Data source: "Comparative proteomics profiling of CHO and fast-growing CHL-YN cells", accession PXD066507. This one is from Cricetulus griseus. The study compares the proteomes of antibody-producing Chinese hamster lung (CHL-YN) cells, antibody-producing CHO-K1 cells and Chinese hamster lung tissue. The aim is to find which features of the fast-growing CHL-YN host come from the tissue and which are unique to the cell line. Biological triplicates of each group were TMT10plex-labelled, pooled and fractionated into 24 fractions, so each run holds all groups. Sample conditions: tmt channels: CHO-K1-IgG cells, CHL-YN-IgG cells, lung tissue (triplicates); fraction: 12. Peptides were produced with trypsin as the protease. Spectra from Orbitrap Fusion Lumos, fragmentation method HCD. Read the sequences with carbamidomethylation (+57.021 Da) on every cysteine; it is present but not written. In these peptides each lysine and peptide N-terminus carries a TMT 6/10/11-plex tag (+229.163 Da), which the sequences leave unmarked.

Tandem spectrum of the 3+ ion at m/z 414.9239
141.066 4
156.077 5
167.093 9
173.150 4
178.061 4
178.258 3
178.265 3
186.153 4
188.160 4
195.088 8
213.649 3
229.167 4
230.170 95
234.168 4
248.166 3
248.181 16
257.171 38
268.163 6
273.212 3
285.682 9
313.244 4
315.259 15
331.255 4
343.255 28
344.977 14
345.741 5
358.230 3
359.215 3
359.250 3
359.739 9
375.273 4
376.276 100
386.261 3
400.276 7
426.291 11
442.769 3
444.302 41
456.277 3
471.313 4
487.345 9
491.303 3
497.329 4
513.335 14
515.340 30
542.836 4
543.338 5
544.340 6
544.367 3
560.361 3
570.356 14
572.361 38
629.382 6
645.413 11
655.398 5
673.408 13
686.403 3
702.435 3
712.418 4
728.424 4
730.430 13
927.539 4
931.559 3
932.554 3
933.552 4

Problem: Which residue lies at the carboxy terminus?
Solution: K, lysine.

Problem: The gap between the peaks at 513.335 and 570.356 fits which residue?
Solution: Gap: 57.021 | Match: glycine (G) | Residue mass: 57.021

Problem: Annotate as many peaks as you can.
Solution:
m/z 376.276: y1 +K
m/z 513.335: y2 +H
m/z 257.171: y2^2
m/z 570.356: y3 +G
m/z 285.682: y3^2
m/z 728.424: y5 +GT
m/z 343.255: b1 +L
m/z 444.302: b2 +T
m/z 515.340: b3 +A
m/z 572.361: b4 +G
m/z 673.408: b5 +T
m/z 730.430: b6 +G
m/z 359.250: y1-NH3
m/z 426.291: b2-H2O
m/z 497.329: b3-H2O
m/z 655.398: b5-H2O
m/z 712.418: b6-H2O
m/z 315.259: a1
m/z 487.345: a3
m/z 544.367: a4
m/z 645.413: a5
m/z 702.435: a6
m/z 167.093: internal GH-CO
m/z 195.088: internal GH
m/z 230.170: cleaved tag

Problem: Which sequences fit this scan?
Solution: LTAGTGHK - confident, 99%

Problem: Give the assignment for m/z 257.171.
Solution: Peak m/z 257.171 -> y2^2: the last 2 residues (HK), charge 2+.

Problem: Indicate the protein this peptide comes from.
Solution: Nuclear pore complex protein Nup160 (Nup160, A0A8C2MZK6), residues 302 to 309 (shared; other genes: 1).